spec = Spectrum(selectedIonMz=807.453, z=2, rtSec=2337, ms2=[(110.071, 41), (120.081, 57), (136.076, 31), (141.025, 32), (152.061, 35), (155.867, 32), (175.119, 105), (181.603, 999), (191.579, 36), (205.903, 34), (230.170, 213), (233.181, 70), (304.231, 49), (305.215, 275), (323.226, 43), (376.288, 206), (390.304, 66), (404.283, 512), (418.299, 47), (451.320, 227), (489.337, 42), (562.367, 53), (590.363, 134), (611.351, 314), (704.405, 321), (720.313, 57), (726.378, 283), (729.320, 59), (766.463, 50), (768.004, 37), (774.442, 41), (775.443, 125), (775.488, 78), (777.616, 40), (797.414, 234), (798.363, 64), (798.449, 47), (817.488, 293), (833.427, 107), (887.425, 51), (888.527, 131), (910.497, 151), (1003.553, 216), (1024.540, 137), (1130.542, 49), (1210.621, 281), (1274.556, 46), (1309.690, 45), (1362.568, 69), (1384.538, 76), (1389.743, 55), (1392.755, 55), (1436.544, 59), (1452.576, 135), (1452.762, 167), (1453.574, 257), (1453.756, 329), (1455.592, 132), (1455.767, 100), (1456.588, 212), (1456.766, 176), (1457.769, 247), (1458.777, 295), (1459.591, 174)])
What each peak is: 305.215 = whole tag, 376.288 = a1+, 404.283 = b1+, 451.320 = y1+, 562.367 = a2+, 590.363 = b2+, 611.351 = y2+, 704.405 = b3+, 726.378 = y3+, 797.414 = y4+, 798.449 = prec-H2O++, 817.488 = b4+, 888.527 = b5+, 910.497 = y5+, 1003.553 = b6+, 1024.540 = y6+, 1210.621 = y7+
Best candidate: [TMTpro]-VWNLAN[Deamidated]C[Carbamidomethyl]K[TMTpro]
ID confidence: 0.99
Not ruled out: none in contention
Mods: a TMTpro tag on the N-terminus, deamidation on N6, carbamidomethylation on C7 and a TMTpro tag on K8
Elemental formula: C60[13C]14H118N14[15N]4O19S
Monoisotopic mass: 1612.8892 Da
Share of listed intensity explained: 42%
Precursor neutral mass: 1612.891 Da
Residues the ladder does not order: none

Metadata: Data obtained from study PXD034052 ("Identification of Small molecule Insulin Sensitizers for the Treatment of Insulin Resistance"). Organism of origin: Mus musculus. Sample conditions: multiplex: pooled TMTpro-16plex channels of mixed experimental conditions. Proteins were digested with trypsin. Tandem mass spectra were obtained on Orbitrap Eclipse by means of HCD fragmentation.